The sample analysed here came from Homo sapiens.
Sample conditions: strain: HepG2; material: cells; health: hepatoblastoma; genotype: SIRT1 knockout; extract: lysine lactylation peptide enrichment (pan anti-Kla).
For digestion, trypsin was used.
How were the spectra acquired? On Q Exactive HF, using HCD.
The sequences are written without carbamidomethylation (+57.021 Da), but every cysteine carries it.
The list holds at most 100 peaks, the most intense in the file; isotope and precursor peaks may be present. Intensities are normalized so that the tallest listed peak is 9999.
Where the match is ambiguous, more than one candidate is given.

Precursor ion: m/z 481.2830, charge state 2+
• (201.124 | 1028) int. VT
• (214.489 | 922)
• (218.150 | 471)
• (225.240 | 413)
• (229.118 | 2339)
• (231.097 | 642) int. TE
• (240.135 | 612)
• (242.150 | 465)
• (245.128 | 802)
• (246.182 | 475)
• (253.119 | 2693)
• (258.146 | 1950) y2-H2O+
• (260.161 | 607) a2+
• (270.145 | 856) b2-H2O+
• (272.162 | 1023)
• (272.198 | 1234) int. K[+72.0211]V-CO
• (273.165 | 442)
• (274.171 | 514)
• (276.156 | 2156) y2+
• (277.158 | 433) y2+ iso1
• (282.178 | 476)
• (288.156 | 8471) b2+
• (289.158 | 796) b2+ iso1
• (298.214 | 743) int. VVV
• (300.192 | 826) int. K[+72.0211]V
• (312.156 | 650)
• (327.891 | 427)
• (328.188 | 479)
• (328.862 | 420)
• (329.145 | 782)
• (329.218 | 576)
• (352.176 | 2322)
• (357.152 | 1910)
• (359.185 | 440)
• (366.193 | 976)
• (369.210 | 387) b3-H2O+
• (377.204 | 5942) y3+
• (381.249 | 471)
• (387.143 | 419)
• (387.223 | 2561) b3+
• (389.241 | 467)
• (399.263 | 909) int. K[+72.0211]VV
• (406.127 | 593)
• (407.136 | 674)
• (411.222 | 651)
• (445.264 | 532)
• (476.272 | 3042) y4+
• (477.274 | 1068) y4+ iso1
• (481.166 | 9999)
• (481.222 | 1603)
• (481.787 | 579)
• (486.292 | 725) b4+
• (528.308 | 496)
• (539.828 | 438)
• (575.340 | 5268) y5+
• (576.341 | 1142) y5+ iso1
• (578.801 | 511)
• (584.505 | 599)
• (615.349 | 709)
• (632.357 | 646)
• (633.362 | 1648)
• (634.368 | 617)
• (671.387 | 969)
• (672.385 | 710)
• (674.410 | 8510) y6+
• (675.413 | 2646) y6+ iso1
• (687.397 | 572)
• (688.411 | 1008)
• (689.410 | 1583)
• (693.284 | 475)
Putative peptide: SK[+72.0211]VVVTEK, probability 0.75 or other, probability 0.25
Measured neutral mass: 960.551 Da